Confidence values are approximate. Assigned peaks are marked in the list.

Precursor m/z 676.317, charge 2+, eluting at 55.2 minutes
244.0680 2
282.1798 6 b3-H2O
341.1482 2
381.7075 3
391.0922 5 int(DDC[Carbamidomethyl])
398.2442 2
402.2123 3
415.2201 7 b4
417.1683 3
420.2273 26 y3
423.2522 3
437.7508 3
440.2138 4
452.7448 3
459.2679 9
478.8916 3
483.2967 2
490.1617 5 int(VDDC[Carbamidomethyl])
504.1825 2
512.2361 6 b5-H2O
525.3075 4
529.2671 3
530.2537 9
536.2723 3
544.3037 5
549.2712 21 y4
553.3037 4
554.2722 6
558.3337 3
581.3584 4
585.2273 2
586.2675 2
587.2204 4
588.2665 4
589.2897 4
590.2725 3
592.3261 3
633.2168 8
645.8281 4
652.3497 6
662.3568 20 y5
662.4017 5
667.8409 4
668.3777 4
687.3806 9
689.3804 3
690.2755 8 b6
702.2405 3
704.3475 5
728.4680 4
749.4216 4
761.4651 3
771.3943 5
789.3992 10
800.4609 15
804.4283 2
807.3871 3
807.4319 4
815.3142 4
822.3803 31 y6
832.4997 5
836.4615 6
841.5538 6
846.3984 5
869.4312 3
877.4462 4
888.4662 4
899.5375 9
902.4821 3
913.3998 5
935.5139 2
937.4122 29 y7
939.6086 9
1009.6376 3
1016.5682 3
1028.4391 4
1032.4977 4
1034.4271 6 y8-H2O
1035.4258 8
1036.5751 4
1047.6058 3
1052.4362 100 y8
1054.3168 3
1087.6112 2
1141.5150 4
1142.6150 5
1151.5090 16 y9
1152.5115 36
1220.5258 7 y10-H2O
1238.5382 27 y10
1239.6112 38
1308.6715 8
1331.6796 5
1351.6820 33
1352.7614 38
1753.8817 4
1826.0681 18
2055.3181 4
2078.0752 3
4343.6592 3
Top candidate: LSVDDC[Carbamidomethyl]LEC[Carbamidomethyl]LK
Certainty: 0.50
Also possible: LSVDDC[Carbamidomethyl]IEC[Carbamidomethyl]LK, 0.50
Precursor neutral mass: 1350.619 Da
Probable co-eluting peptide: VVSQHTHLLAPIAVQAVLK, 3+, precursor 675.41. Ions: y7 728.4680, b7 789.3992, y8 841.5538, b8 902.4821, y10 1009.6376, y17 1826.0681

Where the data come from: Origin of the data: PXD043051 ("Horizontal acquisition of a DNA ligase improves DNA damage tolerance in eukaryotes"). Taxonomy: Adineta vaga. Sample details: material: whole animal soluble protein extract. Digested with trypsin. The mass spectrometer was timsTOF Pro.